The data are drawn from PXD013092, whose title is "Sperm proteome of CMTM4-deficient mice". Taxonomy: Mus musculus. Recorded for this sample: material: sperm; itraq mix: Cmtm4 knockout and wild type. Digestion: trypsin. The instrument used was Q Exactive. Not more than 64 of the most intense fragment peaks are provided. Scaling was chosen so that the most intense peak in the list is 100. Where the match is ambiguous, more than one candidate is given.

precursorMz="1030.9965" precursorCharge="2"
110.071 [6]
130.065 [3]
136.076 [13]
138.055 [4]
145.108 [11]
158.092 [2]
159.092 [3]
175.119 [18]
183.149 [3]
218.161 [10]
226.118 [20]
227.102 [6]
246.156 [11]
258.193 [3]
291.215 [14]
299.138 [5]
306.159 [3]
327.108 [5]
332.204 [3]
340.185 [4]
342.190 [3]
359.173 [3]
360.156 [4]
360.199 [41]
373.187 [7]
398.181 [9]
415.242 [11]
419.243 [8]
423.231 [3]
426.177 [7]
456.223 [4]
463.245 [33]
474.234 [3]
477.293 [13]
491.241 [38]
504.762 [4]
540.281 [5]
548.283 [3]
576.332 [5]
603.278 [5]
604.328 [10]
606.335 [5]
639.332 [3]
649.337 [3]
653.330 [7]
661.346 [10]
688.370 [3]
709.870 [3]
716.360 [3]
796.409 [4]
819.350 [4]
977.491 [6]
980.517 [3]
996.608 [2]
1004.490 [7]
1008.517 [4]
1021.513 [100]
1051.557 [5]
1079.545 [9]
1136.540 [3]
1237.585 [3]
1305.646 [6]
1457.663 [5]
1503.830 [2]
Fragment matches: 175.119 y1 | 306.159 y2 | 419.243 y3 | 548.283 y4 | 649.337 y5 | 796.409 y6 | 1021.513 y8 | 1136.540 y9 | 1237.585 y10 | 1457.663 y12 | 246.156 b1 | 360.199 b2 | 491.241 b3 | 604.328 b4 | 661.346 b5 | 158.092 y1-NH3 | 1004.490 y8-NH3 | 342.190 b2-H2O | 218.161 a1 | 332.204 a2 | 463.245 a3 | 576.332 a4 | 226.118 int(PQ) | 359.173 int(NML) | 373.187 int(PQF) | 474.234 int(PQFT) | 603.278 int(PQFTE) | 716.360 int(PQFTEL) | 136.076 immonium Y | 145.108 whole tag
Ranking:
  [iTRAQ4plex]-TNMLGYTDPQFTELMR	0.99
Modifications: an iTRAQ 4-plex tag on the N-terminus; Molecular formula: C87[13C]3H141N22[15N]O28S2; Calculated mass: 2059.9829 Da; Bonds covered: 14 of 15; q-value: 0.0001